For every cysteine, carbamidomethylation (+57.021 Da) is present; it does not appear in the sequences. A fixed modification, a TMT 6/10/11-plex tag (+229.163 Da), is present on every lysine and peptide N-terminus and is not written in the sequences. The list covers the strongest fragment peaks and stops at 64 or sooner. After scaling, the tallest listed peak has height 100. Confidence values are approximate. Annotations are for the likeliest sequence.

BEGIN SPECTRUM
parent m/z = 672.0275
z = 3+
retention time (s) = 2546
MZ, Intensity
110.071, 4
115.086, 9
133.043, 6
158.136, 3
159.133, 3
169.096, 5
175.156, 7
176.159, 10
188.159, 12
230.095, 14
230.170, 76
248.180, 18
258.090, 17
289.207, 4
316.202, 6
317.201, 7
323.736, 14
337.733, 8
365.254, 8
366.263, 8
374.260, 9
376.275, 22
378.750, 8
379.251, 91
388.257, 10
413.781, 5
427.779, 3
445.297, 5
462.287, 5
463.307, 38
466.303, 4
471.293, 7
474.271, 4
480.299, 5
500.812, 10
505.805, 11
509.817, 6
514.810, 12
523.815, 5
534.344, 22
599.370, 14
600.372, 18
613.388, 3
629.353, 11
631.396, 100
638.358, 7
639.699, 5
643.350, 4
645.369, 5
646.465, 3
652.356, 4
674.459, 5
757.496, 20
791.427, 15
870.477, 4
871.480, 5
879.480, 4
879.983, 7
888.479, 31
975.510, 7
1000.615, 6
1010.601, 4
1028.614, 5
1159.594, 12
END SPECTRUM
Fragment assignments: 631.40 (y_4); 379.25 (b_3-H3PO4++); 230.17 (intact tag); 463.31 (y_2); 888.48 (y_6); 376.28 (y_1); 534.34 (y_3); 757.50 (b_3-H3PO4); 258.09 (int. PC); 791.43 (y_5); 230.10 (int. PC-CO); 1159.59 (y_9); 514.81 (b_6-H3PO4++); 337.73 (b_2++); 317.20 (b_1); 471.29 (b_5-H3PO4++); 975.51 (y_7); 316.20 (y_4++); 133.04 (imm(C(cam))); 445.30 (y_2-H2O); 674.46 (b_2); 169.10 (int. PA); 1028.61 (b_6-H3PO4); 289.21 (a_1); 643.35 (b_8-H3PO4++); 613.39 (y_4-H2O); 646.47 (a_2); 427.78 (b_4-H3PO4++)
Proposed sequence: SKT[+79.9663]PSSPCPASK 0.99
Mods: phosphorylation on T3
Formula: C75[13C]12H148N18[15N]3O28PS
Share of listed intensity explained: 67%
Bonds covered: 10 of 11
Protein match: Inner centromere protein (INCENP, Q9NQS7)
Protein positions: 476-487
Protein's organism: Homo sapiens
Residues the ladder does not order: P4-S5

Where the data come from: Species: Homo sapiens. Sample details: strain: KKU-213; material: biliary tract cancer cells; extract: IMAC phosphopeptide enrichment. Digestion enzyme: trypsin. MS used: Q Exactive.